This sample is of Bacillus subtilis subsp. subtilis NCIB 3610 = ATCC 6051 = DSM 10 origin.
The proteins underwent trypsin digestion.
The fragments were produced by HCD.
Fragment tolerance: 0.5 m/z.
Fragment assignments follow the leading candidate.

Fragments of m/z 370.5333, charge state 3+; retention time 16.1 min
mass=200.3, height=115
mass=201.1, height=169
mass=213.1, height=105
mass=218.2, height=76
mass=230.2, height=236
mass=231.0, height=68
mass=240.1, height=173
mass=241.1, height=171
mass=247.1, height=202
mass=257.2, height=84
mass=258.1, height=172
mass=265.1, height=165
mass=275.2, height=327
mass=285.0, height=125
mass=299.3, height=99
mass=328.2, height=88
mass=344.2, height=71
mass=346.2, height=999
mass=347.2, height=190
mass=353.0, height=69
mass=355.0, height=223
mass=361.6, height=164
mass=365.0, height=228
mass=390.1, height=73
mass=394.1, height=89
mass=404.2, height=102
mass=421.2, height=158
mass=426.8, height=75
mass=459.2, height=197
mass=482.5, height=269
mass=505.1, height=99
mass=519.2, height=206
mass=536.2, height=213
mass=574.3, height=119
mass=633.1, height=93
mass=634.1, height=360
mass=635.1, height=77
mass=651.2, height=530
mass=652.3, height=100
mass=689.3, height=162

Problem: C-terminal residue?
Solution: K, that is, lysine.

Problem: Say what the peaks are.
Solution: y2 = 275.2 | y3 = 346.2 | y4 = 459.2 | y4²⁺ = 230.2 | y5 = 574.3 | y6 = 689.3 | y7²⁺ = 426.8 | b2 = 258.1 | b3 = 421.2 | b4 = 536.2 | b5 = 651.2 | y2-H2O = 257.2 | b2-H2O = 240.1 | b3-NH3 = 404.2 | y3-H2O or y8³⁺ = 328.2 | b8²⁺ or y8-H2O²⁺ = 482.5 | b5 isotope = 652.3

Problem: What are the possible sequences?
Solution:
- KEYDDIAKK, probability 0.99